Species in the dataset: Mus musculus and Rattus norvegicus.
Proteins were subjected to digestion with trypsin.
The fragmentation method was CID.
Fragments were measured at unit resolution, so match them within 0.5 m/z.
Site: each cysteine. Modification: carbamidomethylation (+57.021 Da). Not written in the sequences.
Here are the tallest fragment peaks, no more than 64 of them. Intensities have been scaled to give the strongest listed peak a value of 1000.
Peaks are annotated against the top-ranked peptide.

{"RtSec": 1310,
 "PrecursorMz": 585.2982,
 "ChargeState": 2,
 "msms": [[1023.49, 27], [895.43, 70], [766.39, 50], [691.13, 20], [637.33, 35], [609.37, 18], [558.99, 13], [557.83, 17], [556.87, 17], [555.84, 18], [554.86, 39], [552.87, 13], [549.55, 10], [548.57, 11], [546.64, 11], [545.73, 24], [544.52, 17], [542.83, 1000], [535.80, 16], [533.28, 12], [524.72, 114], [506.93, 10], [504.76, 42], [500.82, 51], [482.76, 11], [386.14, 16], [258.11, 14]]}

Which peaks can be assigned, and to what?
{"637.33": "b5", "766.39": "b6", "895.43": "b7", "1023.49": "b8"}

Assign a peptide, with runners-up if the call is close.
(pyro)-QRQQLEEQK
Certainty: very high, 99%